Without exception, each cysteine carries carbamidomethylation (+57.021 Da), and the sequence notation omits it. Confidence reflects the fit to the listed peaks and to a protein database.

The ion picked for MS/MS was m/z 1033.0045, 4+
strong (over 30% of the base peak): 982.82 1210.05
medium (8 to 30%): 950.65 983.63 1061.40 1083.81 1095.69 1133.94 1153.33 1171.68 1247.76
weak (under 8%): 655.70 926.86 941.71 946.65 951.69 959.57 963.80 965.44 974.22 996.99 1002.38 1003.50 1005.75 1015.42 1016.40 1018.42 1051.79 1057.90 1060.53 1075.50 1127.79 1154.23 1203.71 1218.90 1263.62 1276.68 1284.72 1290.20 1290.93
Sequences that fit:
1. FNQLDIDLYDDKVNMGQGVPFQNDSSELLINM[+15.9949]PSKK: 0.90
Modified residues: oxidation on M32
Chemical formula: C180H282N46O61S2
Theoretical neutral mass: 4127.9820 Da
Mass error: +1.7 ppm
Explained intensity: 52%
Cleavages seen: 8 of 35
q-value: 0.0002
Organism: Staphylococcus aureus
Fragment annotation:
| m/z | ion |
|---|---|
| 946.65 | y8 |
| 982.82 | y17(2+) |
| 1060.53 | y19(2+) |
| 1153.33 | y21(2+) |
| 1095.69 | y29(3+) |
| 1133.94 | y30(3+) |
| 1247.76 | y33(3+) |
| 959.57 | b8 |
| 1083.81 | b19(2+) |
| 1171.68 | y10-NH3 or y31(3+) |

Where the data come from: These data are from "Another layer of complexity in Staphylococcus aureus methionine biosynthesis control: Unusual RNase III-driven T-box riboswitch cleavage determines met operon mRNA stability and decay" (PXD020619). The sample analysed here came from Staphylococcus aureus subsp. aureus str. Newman. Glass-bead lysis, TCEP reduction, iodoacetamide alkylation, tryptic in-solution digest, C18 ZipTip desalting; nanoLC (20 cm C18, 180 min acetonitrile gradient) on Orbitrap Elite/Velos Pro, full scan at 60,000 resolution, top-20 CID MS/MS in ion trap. The proteins were cleaved with trypsin. Precursor fragmentation: CID. Fragments were measured at unit resolution, so match them within 0.5 m/z.